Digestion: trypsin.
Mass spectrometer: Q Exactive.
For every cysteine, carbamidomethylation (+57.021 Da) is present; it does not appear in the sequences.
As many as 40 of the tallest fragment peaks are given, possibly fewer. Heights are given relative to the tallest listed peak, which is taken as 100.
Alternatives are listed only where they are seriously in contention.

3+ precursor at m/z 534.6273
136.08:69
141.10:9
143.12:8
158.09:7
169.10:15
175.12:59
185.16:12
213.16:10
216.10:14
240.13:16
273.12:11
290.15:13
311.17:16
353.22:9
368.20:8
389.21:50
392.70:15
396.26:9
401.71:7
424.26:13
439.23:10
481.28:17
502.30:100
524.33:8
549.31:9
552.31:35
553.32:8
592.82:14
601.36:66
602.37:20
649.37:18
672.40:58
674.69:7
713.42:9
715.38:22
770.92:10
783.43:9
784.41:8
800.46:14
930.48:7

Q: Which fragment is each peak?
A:
imm. Y	136.08
a2+	141.10
y1-NH3+	158.09
b2+	169.10
y1+	175.12
VL-CO internal	185.16
VL internal	213.16
SQ internal	216.10
b3+	240.13
y2-NH3+	273.12
y2+	290.15
b4+	311.17
PAAI internal	353.22
y3+	389.21
a5+	396.26
b5+	424.26
b6+	481.28
y4+	502.30
b7+	552.31
y5+	601.36
y6+	672.40
b8+	715.38
y7-NH3+	783.43
b9-H2O+	784.41
y7+	800.46
b10+	930.48

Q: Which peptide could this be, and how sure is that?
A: APAAIGAYSQAVLVDR
How sure: very strong, 98%
Other possibilities: none